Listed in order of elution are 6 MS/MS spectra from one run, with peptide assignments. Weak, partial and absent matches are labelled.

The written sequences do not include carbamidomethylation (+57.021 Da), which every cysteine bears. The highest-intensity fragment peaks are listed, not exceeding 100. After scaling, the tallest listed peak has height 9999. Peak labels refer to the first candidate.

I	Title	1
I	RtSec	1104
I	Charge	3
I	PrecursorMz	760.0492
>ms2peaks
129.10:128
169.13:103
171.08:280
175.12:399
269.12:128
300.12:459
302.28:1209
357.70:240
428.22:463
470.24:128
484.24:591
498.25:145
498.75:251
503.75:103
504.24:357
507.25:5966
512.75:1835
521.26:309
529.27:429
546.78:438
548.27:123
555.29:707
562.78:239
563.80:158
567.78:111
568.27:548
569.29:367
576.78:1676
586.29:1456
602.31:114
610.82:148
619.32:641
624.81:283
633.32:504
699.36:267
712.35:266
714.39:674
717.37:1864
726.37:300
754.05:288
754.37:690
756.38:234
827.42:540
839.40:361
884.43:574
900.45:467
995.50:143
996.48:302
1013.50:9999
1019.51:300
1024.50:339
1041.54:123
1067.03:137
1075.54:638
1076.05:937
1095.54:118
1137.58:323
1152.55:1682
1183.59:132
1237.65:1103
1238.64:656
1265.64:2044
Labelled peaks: y1+ 175.12 | y5+ 529.27 | y6+ 586.29 | y7+ 714.39 | y7++ 357.70 | y9+ 900.45 | y10+ 1013.50 | y10++ 507.25 | y11++ 563.80 | y15++ 726.37 | y22++ 1075.54 | b6+ 602.31 | b8+ 756.38 | b9+ 827.42 | b10+ 884.43 | b12+ 1095.54 | b12++ 548.27 | b13+ 1152.55 | b13++ 576.78 | b14+ 1265.64 | b14++ 633.32 | y10-H2O+ 995.50 | y10-NH3+ 996.48 | y10-H2O++ 498.25 | y15-H2O++ 717.37 | y22-NH3++ 1067.03 | b13-H2O++ 567.78 | b13-NH3++ 568.27 | b14-NH3++ 624.81 | a14+ 1237.65 | precursor-H2O+++ 754.05 | precursor-NH3+++ 754.37 | internal P[Oxidation]G 171.08 | internal GPN 269.12 | internal P[Oxidation]GE 300.12 | internal P[Oxidation]GEK 428.22 | y22++ 13C 1076.05
ID: GAP[Oxidation]GFRGPAGPNGIP[Oxidation]GEKGPAGER (0.75) or other (0.25)

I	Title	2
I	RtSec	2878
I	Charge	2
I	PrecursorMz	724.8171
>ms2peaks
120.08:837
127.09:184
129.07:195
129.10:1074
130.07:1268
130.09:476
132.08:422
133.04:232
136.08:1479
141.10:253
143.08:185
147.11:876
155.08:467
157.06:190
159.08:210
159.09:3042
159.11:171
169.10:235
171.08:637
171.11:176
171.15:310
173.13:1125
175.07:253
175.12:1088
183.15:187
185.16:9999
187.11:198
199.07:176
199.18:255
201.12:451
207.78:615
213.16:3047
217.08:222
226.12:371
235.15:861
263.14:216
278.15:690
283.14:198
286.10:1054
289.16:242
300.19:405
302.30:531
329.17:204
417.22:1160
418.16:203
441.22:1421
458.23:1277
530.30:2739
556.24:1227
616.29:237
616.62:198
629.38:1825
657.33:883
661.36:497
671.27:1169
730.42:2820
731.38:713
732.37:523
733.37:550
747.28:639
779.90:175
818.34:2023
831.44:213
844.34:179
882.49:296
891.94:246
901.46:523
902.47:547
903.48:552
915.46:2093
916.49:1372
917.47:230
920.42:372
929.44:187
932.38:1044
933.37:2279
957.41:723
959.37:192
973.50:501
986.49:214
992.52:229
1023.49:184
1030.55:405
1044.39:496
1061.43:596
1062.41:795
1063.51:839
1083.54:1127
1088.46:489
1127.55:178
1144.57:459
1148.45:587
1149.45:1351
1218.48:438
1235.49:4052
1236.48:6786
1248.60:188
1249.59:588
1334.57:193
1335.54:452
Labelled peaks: y1+ 147.11 | y2+ 278.15 | y3+ 441.22 | y4+ 556.24 | y5+ 671.27 | y6+ 818.34 | y7+ 933.37 | y8+ 1062.41 | y9+ 1149.45 | y10+ 1236.48 | y11+ 1335.54 | b2+ 213.16 | b3+ 300.19 | y1-H2O+ 129.10 | y1-NH3+ 130.09 | y8-H2O+ 1044.39 | y10-H2O+ 1218.48 | a2+ 185.16 | internal SS-H2O 157.06 | internal VS-CO 159.11 | internal VS-H2O 169.10 | internal SS 175.07 | internal VS 187.11 | internal SE-H2O 199.07 | internal SE 217.08 | imm. F 120.08 | imm. Y 136.08
ID: LVSSEN[Deamidated]FDDYMK (0.99)

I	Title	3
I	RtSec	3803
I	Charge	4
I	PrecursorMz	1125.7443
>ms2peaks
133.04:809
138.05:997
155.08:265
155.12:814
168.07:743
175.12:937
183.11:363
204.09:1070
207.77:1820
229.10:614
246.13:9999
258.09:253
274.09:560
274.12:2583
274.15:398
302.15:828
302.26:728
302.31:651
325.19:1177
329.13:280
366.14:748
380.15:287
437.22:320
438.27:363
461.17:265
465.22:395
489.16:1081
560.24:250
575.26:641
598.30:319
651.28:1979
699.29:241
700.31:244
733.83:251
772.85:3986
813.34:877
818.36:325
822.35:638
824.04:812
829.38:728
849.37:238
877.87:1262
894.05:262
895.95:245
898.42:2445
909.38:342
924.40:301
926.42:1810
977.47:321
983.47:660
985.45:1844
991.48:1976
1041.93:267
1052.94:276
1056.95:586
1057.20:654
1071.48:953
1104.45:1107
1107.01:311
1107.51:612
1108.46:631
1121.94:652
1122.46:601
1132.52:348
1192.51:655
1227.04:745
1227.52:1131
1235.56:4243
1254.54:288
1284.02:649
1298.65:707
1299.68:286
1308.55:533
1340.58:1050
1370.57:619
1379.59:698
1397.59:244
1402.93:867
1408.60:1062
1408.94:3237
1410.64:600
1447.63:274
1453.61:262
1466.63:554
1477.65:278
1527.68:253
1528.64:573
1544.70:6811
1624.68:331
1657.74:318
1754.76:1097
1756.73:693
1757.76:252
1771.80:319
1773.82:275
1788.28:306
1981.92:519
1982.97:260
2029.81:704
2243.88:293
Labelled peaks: y1+ 175.12 | y5+ 700.31 | y7+ 898.42 | y8+ 985.45 | y9+ 1132.52 | y12+ 1447.63 | y13+ 1544.70 | y13++ 772.85 | y14+ 1657.74 | y14++ 829.38 | y15+ 1771.80 | y17+ 1981.92 | y17++ 991.48 | y18++ 1071.48 | y19++ 1107.01 | y21++ 1235.56 | y21+++ 824.04 | y23++ 1379.59 | y37+++ 1408.60 | b2+ 274.12 | b5+ 575.26 | b8+ 924.40 | b31++ 1756.73 | y13-NH3+ 1527.68 | y15-NH3+ 1754.76 | y21-NH3++ 1227.04 | y23-H2O++ 1370.57 | b14-H2O+ 1477.65 | a1+ 133.04 | a2+ 246.13 | internal PG 155.08 | internal PC 258.09 | internal PGF 302.15 | internal PCAC 489.16 | internal PSNNF 560.24 | internal PGFYGE 651.28 | internal PCACPL 699.29 | y19++ 13C 1107.51 | y37+++ 13C 1408.94
ID: CLPGFYGEPTKGTSEDCQPCACPLNIPSNNFSPTCHLDR isolated at M+3 (0.90)

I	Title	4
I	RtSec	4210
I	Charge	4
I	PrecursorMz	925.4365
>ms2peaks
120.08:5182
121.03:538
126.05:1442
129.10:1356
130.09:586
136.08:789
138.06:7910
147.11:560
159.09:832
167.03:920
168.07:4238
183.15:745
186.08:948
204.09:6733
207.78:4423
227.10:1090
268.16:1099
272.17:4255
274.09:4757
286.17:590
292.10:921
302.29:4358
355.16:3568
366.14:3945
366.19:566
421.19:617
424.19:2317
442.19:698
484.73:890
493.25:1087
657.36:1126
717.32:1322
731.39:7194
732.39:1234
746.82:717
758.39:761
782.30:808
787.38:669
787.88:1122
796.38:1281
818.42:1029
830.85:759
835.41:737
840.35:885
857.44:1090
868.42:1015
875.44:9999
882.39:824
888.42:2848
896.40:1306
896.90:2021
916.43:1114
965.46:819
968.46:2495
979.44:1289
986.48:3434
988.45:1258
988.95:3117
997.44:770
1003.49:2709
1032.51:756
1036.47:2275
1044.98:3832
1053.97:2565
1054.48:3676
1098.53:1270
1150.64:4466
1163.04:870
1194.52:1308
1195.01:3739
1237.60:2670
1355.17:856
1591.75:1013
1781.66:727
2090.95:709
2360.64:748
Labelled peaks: y1+ 147.11 | y7+ 731.39 | y7++ 366.19 | y8+ 818.42 | y9+ 875.44 | y10+ 1003.49 | y12+ 1237.60 | y15+ 1591.75 | y15++ 796.38 | b6+ 782.30 | b12++ 746.82 | b14++ 896.40 | b16++ 997.44 | b17++ 1053.97 | y1-H2O+ 129.10 | y1-NH3+ 130.09 | y9-H2O+ 857.44 | y10-NH3+ 986.48 | y10-H2O++ 493.25 | y15-H2O++ 787.38 | y15-NH3++ 787.88 | b13-H2O++ 830.85 | b16-H2O++ 988.45 | b16-NH3++ 988.95 | b17-H2O++ 1044.98 | internal PEQ 355.16 | internal SFW 421.19 | internal PEQS 442.19 | internal PEQSFQ 717.32 | imm. F 120.08 | imm. Y 136.08 | imm. W 159.09 | b14++ 13C 896.90 | b17++ 13C 1054.48
ID: GTCHYYANKYSFWLTTIPEQSFQGSPSADTLK isolated at M+1 (0.85) or GTCHYYAN[Deamidated]KYSFWLTTIPEQSFQGSPSADTLK (0.05)
Either deamidation, or the instrument picked a heavier isotope.

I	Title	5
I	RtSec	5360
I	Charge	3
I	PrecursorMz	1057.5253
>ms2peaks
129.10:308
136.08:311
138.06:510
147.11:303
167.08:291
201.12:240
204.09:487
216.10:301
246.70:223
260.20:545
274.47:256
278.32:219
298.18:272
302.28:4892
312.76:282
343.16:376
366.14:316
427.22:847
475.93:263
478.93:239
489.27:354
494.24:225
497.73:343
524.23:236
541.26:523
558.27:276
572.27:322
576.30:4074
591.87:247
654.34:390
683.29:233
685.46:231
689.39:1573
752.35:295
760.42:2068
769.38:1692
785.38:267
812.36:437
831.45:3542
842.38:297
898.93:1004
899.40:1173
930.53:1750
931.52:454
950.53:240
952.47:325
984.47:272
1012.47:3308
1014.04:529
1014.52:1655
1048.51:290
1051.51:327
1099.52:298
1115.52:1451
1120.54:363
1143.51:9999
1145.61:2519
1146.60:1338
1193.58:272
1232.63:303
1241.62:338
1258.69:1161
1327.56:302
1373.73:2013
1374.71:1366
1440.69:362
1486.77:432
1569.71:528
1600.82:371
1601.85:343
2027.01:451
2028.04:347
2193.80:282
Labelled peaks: y1+ 147.11 | y2+ 260.20 | y4+ 489.27 | y5+ 576.30 | y6+ 689.39 | y7+ 760.42 | y8+ 831.45 | y9+ 930.53 | y11+ 1145.61 | y12+ 1258.69 | y13+ 1373.73 | y19++ 1014.04 | b4+ 494.24 | b8+ 812.36 | b9+ 899.40 | b10+ 1012.47 | b11+ 1143.51 | b14+ 1440.69 | b15+ 1569.71 | b16++ 842.38 | b17++ 898.93 | b21++ 1120.54 | y1-H2O+ 129.10 | b10-H2O++ 497.73 | a10+ 984.47 | a11+ 1115.52 | precursor-NH3+++ 1051.51 | internal SL 201.12 | internal SQ 216.10 | internal PSL 298.18 | internal NLD 343.16 | internal PSLE 427.22 | internal PSLEN 541.26 | internal PSLENL 654.34 | imm. Y 136.08
ID: RSYSSSSGSLMPSLENLDLSQVAAISNDLK isolated at M+1 (0.85) or other (0.15)

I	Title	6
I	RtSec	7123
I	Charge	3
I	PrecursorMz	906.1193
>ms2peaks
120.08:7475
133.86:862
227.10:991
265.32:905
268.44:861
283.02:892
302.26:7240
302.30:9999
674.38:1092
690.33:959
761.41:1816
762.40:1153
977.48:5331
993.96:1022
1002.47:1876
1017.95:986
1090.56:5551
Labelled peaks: y6+ 674.38 | y7+ 761.41 | b8+ 977.48 | imm. F 120.08
ID: NYRILEGMGVTFHCKM[Oxidation]SGYPLPK isolated at M+2 (0.40) or NYRILEGM[Oxidation]GVTFHCKMSGYPLPK isolated at M+2 (0.15) or other (0.45)
The fragments leave the site open.

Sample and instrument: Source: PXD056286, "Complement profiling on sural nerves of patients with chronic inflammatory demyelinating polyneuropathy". This sample is of Homo sapiens origin. Conditions of this sample: material: sural nerve. Digestion enzyme: trypsin. Which instrument and fragmentation? Q Exactive HF and HCD.